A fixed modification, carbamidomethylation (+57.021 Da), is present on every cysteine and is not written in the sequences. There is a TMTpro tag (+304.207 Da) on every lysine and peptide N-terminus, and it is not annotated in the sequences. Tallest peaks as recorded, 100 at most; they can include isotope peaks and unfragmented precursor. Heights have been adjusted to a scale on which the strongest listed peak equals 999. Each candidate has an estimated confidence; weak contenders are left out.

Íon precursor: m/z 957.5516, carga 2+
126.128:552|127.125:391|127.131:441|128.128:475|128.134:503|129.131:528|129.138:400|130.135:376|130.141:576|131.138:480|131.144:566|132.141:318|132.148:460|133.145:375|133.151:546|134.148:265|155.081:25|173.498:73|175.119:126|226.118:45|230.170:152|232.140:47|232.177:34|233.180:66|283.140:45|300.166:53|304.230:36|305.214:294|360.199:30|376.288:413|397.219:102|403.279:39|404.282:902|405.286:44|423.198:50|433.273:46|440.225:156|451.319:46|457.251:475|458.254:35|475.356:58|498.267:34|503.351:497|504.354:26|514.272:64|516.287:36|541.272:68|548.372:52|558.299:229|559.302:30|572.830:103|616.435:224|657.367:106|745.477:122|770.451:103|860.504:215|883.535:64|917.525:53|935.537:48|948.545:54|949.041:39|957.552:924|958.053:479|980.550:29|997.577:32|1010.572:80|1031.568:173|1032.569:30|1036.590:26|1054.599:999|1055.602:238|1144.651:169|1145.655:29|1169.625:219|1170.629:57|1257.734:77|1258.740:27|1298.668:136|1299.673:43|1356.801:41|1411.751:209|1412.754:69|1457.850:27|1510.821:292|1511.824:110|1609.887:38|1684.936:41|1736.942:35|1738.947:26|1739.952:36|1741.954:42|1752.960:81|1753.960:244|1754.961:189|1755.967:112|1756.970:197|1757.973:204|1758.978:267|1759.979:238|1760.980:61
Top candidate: VVLEDGNLLVTPGAGR
Match confidence: confident, 99%
Elemental formula: C78[13C]7H145N21[15N]2O26; Backbone bonds with an ion: 14 of 15; Protein: Dihydropyrimidinase-related protein 4 (Dpysl4, Q62951); Protein's organism: Rattus norvegicus; Residues the ladder does not order: G13-A14
Fragment ions:
- 126.128: tag reporter
- 127.125: tag reporter
- 127.131: tag reporter
- 128.128: tag reporter
- 128.134: tag reporter
- 129.131: tag reporter
- 129.138: tag reporter
- 130.135: tag reporter
- 130.141: tag reporter
- 131.138: tag reporter
- 131.144: tag reporter
- 132.141: tag reporter
- 132.148: tag reporter
- 133.145: tag reporter
- 133.151: tag reporter
- 134.148: tag reporter
- 155.081: internal PG
- 175.119: y1
- 226.118: internal PGA
- 232.140: y2
- 283.140: internal PGAG
- 305.214: tag ion
- 360.199: y4
- 376.288: a1
- 404.282: b1
- 405.286: b1+i
- 440.225: y5-NH3
- 457.251: y5
- 458.254: y5+i
- 475.356: a2
- 503.351: b2
- 504.354: b2+i
- 541.272: y6-NH3
- 558.299: y6
- 559.302: y6+i
- 616.435: b3
- 657.367: y7
- 745.477: b4
- 770.451: y8
- 860.504: b5
- 883.535: y9
- 917.525: b6
- 948.545: p-H2O²⁺
- 949.041: p-H2O²⁺+i
- 957.552: p²⁺
- 958.053: p²⁺+i
- 980.550: y10-NH3
- 997.577: y10
- 1031.568: b7
- 1032.569: b7+i
- 1036.590: y11-H2O
- 1054.599: y11
- 1055.602: y11+i
- 1144.651: b8
- 1145.655: b8+i
- 1169.625: y12
- 1170.629: y12+i
- 1257.734: b9
- 1258.740: b9+i
- 1298.668: y13
- 1299.673: y13+i
- 1356.801: b10
- 1411.751: y14
- 1412.754: y14+i
- 1457.850: b11
- 1510.821: y15
- 1511.824: y15+i

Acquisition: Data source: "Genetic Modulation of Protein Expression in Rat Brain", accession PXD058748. Source species: Rattus norvegicus. Sample details: material: whole brain. Enzyme: trypsin. Recorded with HCD fragmentation (instrument: Orbitrap Fusion).